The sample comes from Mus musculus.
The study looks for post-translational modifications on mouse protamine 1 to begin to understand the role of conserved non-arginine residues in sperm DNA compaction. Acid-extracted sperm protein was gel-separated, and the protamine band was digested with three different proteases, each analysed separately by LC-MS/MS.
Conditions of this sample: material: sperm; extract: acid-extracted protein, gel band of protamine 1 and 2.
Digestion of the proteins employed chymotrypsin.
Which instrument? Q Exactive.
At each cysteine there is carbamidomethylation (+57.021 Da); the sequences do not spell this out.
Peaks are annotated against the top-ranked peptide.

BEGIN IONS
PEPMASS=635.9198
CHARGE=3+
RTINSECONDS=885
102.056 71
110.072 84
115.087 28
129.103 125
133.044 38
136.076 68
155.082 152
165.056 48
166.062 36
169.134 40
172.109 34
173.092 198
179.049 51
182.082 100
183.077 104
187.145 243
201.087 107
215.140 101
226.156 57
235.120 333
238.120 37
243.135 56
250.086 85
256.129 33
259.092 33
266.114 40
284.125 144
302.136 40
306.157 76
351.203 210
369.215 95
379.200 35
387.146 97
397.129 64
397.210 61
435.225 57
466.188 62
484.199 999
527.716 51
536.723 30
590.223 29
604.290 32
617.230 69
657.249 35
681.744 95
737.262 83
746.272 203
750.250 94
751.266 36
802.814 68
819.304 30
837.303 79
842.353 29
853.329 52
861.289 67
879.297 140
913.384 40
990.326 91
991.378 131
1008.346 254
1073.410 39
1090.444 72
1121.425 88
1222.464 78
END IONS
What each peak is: {"179.05": "y(1) +C", "250.09": "y(2) +A", "387.15": "y(3) +H", "484.20": "y(4) +P", "842.35": "y(7) +KDD", "913.38": "y(8) +A", "1073.41": "y(9) +C", "617.23": "y(10)++ +C", "681.74": "y(11)++ +E", "746.27": "y(12)++ +E", "802.81": "y(13)++ +L", "853.33": "y(14)++ +T", "201.09": "b(2) +EA", "302.14": "b(3) +T", "466.19": "y(4)-H2O", "737.26": "y(12)-H2O++", "183.08": "b(2)-H2O", "284.13": "b(3)-H2O", "397.21": "b(4)-H2O", "102.06": "a(1)", "173.09": "a(2)", "187.15": "int TL-CO", "215.14": "int TL", "235.12": "int PH", "243.14": "int LE", "259.09": "int EE", "306.16": "int PHA", "110.07": "Imm-H", "133.04": "Imm-C(cam)"}
Candidate: EATLEECCAKDDPHAC 99%
Modifications: only the fixed ones
Elemental formula: C74H116N22O31S3
Precursor mass error: +1.9 ppm
Cleavages seen: 12 of 15
From protein: Albumin (ALB, P02769)
Organism: Bos taurus
Order not shown by the fragments: E1-A2, K10-D12